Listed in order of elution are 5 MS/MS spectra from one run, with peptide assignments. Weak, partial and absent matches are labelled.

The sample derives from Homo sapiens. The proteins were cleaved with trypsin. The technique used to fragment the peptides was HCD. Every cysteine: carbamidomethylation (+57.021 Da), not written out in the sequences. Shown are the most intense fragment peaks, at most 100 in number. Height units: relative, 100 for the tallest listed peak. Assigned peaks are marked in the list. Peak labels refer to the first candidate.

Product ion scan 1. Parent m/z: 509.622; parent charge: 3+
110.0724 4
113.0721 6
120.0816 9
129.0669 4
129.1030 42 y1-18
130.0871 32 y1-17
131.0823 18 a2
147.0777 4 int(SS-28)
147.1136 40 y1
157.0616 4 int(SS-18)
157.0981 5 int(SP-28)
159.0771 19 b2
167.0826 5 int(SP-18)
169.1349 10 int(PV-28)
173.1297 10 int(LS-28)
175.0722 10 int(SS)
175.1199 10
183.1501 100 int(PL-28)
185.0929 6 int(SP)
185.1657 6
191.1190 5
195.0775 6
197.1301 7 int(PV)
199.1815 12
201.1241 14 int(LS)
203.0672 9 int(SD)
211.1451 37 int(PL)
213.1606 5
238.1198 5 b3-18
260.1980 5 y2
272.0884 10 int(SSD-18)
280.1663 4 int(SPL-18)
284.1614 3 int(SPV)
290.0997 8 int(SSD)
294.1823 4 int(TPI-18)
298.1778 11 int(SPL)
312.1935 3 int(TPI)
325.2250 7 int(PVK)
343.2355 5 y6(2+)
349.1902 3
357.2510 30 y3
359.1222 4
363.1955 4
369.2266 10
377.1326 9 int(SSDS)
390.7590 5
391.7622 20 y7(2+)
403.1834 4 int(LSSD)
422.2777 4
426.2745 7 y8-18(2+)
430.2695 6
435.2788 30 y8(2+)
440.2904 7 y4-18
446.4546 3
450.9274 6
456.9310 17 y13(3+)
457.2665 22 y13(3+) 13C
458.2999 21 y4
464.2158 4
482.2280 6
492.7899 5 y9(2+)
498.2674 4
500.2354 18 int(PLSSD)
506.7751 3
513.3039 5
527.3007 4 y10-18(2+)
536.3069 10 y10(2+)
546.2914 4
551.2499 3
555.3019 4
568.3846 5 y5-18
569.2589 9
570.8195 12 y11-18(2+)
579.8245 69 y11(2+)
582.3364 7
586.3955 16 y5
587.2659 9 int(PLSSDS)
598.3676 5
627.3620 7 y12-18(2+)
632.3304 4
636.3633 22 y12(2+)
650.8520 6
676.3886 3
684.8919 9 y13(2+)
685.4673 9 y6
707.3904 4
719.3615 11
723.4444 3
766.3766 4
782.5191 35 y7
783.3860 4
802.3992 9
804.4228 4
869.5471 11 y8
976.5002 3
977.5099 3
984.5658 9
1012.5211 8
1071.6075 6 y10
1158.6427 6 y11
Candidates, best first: {"ASPLSSDSPVKTPIK": "very high"}
Modifications: none | Organism: Homo sapiens | Neutral mass: 1525.844 Da

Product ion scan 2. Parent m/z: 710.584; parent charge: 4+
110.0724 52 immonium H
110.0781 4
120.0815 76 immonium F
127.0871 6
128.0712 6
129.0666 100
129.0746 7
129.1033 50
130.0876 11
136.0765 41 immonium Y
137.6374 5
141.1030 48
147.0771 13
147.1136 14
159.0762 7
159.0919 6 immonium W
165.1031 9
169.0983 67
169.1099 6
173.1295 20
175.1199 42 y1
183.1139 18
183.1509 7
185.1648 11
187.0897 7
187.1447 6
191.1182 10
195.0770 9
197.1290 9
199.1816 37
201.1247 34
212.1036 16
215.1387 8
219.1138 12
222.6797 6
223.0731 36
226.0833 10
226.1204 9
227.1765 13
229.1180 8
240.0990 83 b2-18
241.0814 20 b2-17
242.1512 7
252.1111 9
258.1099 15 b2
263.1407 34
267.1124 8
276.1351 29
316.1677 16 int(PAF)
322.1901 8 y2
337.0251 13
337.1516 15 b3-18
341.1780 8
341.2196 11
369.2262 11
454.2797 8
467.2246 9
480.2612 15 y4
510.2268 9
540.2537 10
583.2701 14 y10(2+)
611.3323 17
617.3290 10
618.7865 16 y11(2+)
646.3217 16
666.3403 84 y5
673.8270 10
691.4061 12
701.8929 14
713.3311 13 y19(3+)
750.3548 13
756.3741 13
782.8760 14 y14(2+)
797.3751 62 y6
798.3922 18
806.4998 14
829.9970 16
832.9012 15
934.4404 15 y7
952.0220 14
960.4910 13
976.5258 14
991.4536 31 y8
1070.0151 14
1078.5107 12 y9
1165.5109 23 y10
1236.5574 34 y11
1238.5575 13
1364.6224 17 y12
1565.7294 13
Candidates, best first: {"EQPAFQYSSHVSLQASSGHMWGTFR isolated at M+1": "moderate", "EQPAFQ(deam)YSSHVSLQASSGHMWGTFR": "very low"}
Organism: Homo sapiens | Neutral mass: 2838.307 Da (M+1 peak)

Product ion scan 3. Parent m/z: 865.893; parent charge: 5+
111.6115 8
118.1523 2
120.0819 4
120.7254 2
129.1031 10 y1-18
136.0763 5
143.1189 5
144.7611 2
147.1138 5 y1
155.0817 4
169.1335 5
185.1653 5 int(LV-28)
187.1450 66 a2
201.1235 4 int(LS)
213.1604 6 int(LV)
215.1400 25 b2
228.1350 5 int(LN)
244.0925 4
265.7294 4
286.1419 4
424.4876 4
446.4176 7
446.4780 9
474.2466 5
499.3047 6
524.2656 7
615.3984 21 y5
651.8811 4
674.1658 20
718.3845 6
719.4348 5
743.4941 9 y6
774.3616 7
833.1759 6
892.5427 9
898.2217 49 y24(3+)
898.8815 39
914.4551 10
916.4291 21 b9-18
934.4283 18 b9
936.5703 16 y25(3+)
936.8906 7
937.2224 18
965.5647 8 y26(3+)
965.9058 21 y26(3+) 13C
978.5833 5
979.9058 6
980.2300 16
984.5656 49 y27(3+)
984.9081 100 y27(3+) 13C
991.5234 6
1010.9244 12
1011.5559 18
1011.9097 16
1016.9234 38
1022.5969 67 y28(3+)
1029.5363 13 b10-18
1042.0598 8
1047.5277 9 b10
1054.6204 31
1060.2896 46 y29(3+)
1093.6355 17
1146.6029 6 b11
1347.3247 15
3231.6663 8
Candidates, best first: {"TLSSSDTELLVLNGSDPVAEVAIRQLSESSKLKLKSPRKK isolated at M+1": "high"}
Modifications: none | Organism: Homo sapiens | Neutral mass: 4324.429 Da (M+1 peak)

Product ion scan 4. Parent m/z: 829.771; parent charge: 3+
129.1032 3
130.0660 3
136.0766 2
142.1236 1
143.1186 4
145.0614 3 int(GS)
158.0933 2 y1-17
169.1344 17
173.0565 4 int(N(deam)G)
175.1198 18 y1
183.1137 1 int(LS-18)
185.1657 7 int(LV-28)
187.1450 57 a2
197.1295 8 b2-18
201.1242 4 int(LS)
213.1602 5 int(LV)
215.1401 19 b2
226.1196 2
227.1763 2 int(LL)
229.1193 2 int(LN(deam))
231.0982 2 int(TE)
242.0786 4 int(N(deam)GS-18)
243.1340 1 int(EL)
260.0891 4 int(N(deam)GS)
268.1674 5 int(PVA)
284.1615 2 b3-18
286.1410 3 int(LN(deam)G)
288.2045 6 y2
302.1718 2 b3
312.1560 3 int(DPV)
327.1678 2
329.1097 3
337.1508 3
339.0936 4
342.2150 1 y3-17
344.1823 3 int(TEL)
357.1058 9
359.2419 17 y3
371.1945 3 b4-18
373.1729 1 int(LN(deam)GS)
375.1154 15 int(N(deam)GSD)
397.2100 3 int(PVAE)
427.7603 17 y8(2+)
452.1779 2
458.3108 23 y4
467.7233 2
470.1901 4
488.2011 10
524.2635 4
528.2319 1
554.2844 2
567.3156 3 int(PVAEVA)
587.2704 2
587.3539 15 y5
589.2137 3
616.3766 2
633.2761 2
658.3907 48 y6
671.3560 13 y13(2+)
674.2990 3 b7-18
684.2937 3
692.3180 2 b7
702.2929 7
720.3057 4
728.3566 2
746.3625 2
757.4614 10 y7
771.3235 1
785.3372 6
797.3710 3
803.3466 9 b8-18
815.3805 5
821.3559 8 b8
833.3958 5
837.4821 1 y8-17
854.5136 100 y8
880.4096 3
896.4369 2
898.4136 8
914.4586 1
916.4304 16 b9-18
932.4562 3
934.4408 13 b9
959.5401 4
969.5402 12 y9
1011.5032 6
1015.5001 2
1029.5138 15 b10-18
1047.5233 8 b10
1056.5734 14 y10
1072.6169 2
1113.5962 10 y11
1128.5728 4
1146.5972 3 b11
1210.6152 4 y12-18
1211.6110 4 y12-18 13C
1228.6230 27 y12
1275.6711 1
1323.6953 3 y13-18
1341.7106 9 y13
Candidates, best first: {"TLSSSDTELLVLN(deam)GSDPVAEVAIR": "very high"}
Modifications: deamidation on N13 | Organism: Homo sapiens | Neutral mass: 2486.291 Da

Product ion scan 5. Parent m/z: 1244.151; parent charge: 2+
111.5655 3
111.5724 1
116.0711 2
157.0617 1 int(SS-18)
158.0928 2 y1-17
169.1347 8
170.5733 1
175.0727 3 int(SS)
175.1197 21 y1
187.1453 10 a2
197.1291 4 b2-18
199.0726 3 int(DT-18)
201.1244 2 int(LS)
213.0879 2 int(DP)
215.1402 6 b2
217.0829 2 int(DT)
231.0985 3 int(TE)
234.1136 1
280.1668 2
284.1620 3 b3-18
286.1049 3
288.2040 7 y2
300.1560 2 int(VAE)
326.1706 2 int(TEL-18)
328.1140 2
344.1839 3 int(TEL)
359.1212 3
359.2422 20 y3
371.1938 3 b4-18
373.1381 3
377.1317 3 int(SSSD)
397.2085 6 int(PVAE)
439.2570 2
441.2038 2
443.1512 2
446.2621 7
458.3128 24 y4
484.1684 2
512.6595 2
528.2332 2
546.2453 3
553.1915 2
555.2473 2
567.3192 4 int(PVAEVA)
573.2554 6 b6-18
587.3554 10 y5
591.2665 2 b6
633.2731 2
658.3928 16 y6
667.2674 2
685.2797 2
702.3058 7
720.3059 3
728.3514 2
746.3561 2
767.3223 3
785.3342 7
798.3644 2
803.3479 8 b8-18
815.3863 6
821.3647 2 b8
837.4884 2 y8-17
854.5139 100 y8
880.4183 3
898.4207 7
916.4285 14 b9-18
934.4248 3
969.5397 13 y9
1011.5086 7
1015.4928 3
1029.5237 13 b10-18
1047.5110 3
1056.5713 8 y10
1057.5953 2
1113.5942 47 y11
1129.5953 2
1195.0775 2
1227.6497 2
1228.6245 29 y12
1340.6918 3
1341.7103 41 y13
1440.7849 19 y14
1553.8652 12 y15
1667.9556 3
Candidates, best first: {"TLSSSDTELLVLN(deam)GSDPVAEVAIR": "high"}
Modifications: deamidation on N13 | Organism: Homo sapiens | Neutral mass: 2486.287 Da